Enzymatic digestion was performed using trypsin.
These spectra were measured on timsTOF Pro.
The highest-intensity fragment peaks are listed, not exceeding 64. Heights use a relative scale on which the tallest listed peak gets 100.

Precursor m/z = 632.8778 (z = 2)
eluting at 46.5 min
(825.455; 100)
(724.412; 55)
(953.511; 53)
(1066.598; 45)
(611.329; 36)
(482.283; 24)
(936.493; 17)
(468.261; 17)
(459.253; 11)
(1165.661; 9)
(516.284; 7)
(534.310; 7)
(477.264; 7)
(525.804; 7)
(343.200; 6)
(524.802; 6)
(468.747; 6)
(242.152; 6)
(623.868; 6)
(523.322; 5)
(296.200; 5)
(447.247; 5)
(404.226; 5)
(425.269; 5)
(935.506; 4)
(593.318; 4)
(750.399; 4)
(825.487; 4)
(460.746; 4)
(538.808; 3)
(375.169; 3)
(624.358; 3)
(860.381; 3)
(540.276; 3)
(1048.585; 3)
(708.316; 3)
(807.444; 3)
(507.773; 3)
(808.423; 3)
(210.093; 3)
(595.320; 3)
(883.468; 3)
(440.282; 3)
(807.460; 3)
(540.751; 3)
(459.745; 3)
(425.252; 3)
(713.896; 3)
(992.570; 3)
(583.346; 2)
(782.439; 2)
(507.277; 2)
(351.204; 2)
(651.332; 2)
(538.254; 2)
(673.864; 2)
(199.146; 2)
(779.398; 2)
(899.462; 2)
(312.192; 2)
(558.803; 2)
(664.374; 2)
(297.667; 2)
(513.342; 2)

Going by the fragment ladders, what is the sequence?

The precursor ion (m/z 632.8778, charge 2+) has a neutral mass of 1263.741 Da.

Starting from water plus a proton (19.018), the y series reads from the C-terminus:
y 425.269: +406.251 = a stretch of undetermined residues
y 482.283: +57.014 = G
y 611.329: +129.046 = E
y 724.412: +113.083 = L/I
y 825.455: +101.043 = T
y 953.511: +128.056 = Q
y 1066.598: +113.087 = L/I
y 1165.661: +99.063 = V
Final y -> MH+: 99.09 = V

b ions read from the N-terminal end; the starting point is a proton (1.007):
b2 199.146: +198.139 = a mass that would fit V + V
b4 440.282: +241.136 = possibly L/I + Q (order not shown)

Combined: VVLQTLEG[gap 406.251]. These steps give only the mass of each gap. Any L could be I.

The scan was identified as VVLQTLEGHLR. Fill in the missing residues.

HLR weighs 406.244, for the gap of 406.251.
Its calculated mass is 1263.730 Da, and the precursor gives 1263.741.

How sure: 0.99
Explained peaks: 825.455 -> y7, 724.412 -> y6, 953.511 -> y8, 1066.598 -> y9, 611.329 -> y5, 482.283 -> y4, 936.493 -> y8-NH3, 468.261 -> y8-H2O++, 1165.661 -> y10, 477.264 -> y8++, 343.200 -> internal LQT, 524.802 -> y9-H2O++, 468.747 -> y8-NH3++, 242.152 -> internal LQ, 623.868 -> p-H2O++, 523.322 -> b5-H2O, 404.226 -> y7-H2O++, 425.269 -> y3, 935.506 -> y8-H2O, 593.318 -> y5-H2O, 624.358 -> p-NH3++, 1048.585 -> y9-H2O, 807.444 -> y7-H2O, 808.423 -> y7-NH3, 440.282 -> b4, 583.346 -> y10++, 199.146 -> b2